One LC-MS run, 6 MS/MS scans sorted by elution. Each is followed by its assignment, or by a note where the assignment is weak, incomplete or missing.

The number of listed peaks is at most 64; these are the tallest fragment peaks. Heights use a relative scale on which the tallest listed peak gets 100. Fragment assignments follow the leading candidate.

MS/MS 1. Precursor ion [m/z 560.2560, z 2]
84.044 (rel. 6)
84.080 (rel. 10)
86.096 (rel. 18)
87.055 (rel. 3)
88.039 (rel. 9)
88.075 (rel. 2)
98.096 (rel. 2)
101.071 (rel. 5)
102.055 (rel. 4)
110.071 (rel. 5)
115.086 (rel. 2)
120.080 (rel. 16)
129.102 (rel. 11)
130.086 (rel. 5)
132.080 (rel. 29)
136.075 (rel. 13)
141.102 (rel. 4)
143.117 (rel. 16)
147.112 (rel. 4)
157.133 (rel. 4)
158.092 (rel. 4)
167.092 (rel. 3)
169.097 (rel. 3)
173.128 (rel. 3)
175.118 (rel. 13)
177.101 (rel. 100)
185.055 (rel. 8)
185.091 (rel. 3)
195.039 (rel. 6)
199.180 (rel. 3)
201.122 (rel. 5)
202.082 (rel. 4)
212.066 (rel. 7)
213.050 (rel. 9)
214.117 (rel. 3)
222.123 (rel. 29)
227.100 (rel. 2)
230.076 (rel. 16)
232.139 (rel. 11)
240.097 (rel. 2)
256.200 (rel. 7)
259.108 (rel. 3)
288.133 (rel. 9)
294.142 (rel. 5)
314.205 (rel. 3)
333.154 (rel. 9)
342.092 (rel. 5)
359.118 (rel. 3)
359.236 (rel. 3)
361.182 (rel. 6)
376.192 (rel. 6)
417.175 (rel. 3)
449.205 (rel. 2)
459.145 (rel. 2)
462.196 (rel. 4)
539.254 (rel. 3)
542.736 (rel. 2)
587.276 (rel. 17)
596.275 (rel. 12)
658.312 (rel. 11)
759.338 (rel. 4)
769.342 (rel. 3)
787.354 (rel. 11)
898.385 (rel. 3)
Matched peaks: 175.118 y1 +R, 232.139 y2 +G, 361.182 y3 +E, 587.276 y5 +PE, 294.142 y5^2+, 658.312 y6 +A, 787.354 y7 +E, 333.154 b2 +[+57.0215]-FQ, 462.196 b3 +E, 158.092 y1-NH3, 769.342 y7-H2O, 898.385 y8-NH3, 449.205 y8-H2O^2+, 177.101 a1, 141.102 AP-CO internal, 169.097 AP internal, 227.100 PE internal, 84.044 immonium E-H2O, 101.071 immonium Q, 102.055 immonium E, 120.080 immonium F
Sequences that fit:
- [+57.0215]-FQEAPEEGR (prob. 75%)
- none of these (prob. 25%)

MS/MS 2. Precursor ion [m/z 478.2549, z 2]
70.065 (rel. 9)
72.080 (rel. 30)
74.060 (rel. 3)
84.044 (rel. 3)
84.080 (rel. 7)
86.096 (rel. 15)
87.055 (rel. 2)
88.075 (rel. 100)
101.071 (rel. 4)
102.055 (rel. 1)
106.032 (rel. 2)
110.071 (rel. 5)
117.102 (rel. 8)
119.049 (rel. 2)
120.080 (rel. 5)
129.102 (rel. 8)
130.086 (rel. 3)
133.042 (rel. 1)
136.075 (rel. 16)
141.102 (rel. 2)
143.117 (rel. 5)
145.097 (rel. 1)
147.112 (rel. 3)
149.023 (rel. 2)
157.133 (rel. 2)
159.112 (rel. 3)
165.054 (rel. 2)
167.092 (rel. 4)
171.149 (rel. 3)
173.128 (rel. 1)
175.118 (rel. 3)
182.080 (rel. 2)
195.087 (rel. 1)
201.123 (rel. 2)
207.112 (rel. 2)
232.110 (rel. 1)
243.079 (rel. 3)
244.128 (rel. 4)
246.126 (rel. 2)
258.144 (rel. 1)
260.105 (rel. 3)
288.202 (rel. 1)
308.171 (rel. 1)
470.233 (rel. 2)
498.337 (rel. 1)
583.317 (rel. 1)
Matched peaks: 147.112 y1 +K, 470.233 y3 +H[+57.0215]E, 583.317 y4 +L, 260.105 b2 +VC[+57.0215], 129.102 y1-H2O, 130.086 y1-NH3, 258.144 y2-H2O, 232.110 a2, 72.080 immonium V, 84.044 immonium E-H2O, 84.080 immonium K-NH3, 86.096 immonium L/I, 102.055 immonium E, 110.071 immonium H, 133.042 immonium C(cam)
Sequences that fit:
- VC[+57.0215]LLH[+57.0215]EK (prob. 40%)
- none of these (prob. 60%)

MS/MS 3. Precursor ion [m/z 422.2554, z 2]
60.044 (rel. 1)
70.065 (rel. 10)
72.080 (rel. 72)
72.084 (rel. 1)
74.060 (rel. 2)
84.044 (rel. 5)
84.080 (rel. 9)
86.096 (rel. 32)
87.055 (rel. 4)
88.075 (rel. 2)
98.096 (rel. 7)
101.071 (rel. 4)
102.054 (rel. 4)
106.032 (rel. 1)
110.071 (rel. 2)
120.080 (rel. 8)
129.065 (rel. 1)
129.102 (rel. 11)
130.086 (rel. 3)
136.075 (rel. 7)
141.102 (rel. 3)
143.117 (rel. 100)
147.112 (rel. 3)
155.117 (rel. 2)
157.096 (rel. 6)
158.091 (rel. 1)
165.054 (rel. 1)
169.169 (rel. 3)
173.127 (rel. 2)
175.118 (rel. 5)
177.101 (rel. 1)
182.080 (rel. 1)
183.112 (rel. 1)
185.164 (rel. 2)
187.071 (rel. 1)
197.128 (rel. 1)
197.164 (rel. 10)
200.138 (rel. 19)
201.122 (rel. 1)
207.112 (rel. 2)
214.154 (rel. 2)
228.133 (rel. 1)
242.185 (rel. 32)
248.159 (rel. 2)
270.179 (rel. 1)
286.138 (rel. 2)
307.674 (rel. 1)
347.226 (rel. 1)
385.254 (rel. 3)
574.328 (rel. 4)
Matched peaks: no assignments
Sequences that fit: none found

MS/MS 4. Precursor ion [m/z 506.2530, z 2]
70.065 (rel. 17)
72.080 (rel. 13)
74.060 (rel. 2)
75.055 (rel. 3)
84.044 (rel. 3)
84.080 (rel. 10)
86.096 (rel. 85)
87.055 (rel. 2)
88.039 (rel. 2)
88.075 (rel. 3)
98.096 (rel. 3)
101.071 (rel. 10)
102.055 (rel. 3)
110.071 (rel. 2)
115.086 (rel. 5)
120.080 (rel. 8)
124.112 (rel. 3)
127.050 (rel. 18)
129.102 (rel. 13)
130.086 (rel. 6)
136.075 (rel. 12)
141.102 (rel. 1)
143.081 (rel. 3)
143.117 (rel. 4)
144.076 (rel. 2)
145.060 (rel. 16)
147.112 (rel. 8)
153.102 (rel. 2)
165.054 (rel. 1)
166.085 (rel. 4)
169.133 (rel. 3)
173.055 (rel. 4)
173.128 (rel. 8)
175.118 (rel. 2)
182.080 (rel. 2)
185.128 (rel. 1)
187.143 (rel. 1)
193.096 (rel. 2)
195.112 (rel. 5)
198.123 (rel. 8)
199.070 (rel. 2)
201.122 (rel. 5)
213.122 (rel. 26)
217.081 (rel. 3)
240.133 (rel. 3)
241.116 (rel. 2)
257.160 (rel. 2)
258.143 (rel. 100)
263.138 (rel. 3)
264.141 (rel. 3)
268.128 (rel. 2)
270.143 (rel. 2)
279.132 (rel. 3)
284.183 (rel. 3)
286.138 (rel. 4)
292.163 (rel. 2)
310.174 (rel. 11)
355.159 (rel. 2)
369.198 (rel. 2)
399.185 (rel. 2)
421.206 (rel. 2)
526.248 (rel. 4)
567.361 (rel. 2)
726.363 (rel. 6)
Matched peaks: 147.112 y1 +K, 310.174 y2 +Y, 526.248 y4 +SE, 726.363 y6 +SL, 173.055 b1 +[+57.0215]-D, 286.138 b2 +I, 129.102 y1-H2O, 130.086 y1-NH3, 292.163 y2-H2O, 421.206 y3-H2O, 268.128 b2-H2O, 355.159 b3-H2O, 145.060 a1, 258.143 a2, 173.128 IS-CO internal, 199.070 SE-H2O internal, 201.122 IS internal, 217.081 SE internal, 84.044 immonium E-H2O, 84.080 immonium K-NH3, 86.096 immonium L/I, 88.039 immonium D, 102.055 immonium E, 136.075 immonium Y
Sequences that fit:
- [+57.0215]-DISLSEYK (prob. 65%)
- none of these (prob. 35%)

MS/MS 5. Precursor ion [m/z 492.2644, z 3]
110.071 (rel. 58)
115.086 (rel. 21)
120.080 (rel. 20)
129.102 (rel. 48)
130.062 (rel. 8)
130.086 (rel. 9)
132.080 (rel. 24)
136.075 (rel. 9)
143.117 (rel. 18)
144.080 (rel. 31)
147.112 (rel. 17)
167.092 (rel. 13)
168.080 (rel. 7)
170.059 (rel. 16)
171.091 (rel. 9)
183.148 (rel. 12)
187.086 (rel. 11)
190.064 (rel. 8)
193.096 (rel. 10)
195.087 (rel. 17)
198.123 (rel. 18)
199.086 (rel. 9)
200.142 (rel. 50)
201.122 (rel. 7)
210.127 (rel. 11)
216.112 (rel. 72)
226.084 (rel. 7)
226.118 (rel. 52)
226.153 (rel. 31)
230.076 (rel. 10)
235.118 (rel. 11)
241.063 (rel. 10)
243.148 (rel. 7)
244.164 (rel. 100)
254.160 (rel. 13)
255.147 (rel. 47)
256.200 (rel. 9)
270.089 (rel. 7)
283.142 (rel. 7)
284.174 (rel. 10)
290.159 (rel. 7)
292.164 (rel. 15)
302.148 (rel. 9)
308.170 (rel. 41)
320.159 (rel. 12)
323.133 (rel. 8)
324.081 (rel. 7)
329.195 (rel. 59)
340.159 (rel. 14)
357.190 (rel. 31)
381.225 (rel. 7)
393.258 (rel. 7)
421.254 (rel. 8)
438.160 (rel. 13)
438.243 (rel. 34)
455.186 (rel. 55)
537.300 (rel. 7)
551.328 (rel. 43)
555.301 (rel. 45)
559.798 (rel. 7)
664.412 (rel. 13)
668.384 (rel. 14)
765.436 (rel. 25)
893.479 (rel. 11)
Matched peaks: 147.112 y1 +K, 244.164 y2 +P, 381.225 y3 +H, 438.243 y4 +G, 551.328 y5 +L, 664.412 y6 +L, 893.479 y8 +ND, 559.798 y10^2+ +PQ, 357.190 b2 +[+57.0215]-WL, 129.102 y1-H2O, 130.086 y1-NH3, 226.153 y2-H2O, 216.112 a1, 329.195 a2, 308.170 LGH internal, 340.159 PQN internal, 421.254 LLGH internal, 455.186 PQND internal, 110.071 immonium H
Sequences that fit:
- [+57.0215]-WLPQNDLLGHPK (prob. 35%)
- none of these (prob. 65%)

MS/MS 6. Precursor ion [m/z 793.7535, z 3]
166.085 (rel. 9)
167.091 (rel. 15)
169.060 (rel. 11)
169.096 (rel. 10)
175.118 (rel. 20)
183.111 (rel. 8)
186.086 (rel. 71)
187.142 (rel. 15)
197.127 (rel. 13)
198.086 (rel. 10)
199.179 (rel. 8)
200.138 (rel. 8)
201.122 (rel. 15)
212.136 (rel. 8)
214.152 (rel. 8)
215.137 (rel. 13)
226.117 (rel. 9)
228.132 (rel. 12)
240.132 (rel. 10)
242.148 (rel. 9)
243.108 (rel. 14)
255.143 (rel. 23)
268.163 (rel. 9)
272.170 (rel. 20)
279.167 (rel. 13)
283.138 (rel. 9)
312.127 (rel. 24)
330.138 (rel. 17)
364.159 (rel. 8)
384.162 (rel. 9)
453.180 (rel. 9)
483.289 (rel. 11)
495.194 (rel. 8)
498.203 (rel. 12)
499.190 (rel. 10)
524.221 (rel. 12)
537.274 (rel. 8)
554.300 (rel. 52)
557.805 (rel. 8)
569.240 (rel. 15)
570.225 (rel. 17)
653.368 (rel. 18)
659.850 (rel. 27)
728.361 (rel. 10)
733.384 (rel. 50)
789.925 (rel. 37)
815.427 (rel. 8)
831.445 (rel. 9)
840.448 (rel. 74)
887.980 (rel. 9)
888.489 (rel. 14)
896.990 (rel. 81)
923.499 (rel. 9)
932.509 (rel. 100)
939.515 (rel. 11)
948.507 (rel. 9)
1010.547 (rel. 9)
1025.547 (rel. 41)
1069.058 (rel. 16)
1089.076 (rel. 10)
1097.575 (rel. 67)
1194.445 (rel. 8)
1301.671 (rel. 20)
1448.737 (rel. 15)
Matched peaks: 175.118 y1 +R, 272.170 y2 +P, 554.300 y5 +PGQ, 653.368 y6 +V, 557.805 y10^2+, 659.850 y12^2+ +GF, 733.384 y13^2+ +F, 789.925 y14^2+ +L, 840.448 y15^2+ +T, 896.990 y16^2+ +L, 932.509 y17^2+ +A, 1025.547 y18^2+ +W, 1069.058 y19^2+ +S, 1097.575 y20^2+ +G, 186.086 b2 +[+57.0215]-GA, 243.108 b3 +G, 330.138 b4 +S, 255.143 y2-NH3, 537.274 y5-NH3, 939.515 y8-NH3, 1010.547 y9-NH3, 1301.671 y12-NH3, 1448.737 y13-NH3, 831.445 y15-H2O^2+, 887.980 y16-H2O^2+, 923.499 y17-H2O^2+, 312.127 b4-H2O, 498.203 b5-H2O, 569.240 b6-H2O, 187.142 LT-CO internal, 197.127 VP internal, 215.137 LT internal, 226.117 QP internal, 283.138 PGQ internal, 888.489 y16-H2O^2+ isotope
Sequences that fit:
- [+57.0215]-GAGSWALTLFGFSAFRVPGQPR (prob. 60%)
- none of these (prob. 40%)

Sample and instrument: Recorded for this sample: genotype: wild type. The proteins had been digested by trypsin. The experiment used HCD for fragmentation.